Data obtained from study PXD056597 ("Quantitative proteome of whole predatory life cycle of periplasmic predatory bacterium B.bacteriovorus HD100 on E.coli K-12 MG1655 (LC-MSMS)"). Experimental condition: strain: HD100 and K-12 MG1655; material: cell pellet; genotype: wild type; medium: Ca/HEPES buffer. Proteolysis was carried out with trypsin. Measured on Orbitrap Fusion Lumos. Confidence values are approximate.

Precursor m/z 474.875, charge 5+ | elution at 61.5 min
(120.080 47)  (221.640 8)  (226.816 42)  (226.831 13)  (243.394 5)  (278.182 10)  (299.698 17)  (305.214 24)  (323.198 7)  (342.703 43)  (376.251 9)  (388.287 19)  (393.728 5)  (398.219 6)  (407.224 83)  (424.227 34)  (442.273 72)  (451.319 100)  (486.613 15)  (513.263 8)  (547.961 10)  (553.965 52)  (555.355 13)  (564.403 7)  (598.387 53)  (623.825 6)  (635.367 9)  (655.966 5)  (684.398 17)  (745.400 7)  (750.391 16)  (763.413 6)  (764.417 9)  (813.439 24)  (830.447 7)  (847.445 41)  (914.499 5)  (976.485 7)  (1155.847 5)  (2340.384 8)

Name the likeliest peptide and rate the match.
[TMTpro]-HIEEPDK[TMTpro]SDIFK[TMTpro]
Conf.: very high

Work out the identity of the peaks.
120.080 = F immonium, 221.640 = b1++, 278.182 = b2++, 299.698 = y2++, 305.214 = tag ion, 342.703 = b3++, 398.219 = b4-H2O++, 407.224 = b4++, 442.273 = b1, 451.319 = y1, 486.613 = b7+++, 513.263 = b6++, 553.965 = b9+++, 555.355 = b2, 598.387 = y2, 635.367 = DK[TMTpro]S internal, 684.398 = b3, 750.391 = DK[TMTpro]SD internal, 764.417 = b8-NH3++, 813.439 = b4, 830.447 = b9++, 847.445 = PDK[TMTpro]SD internal

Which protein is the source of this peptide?
Flagellar motor stator protein MotA (B9G79_03130, A0A1Z3N593), residues 101 to 112.

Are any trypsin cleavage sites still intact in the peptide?
1: after K7.

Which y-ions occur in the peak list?
y1 and y2.

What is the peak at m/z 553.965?
m/z 553.965 is due to b9+++, that is, the first 9 residues (HIEEPDKSD), charge 3+.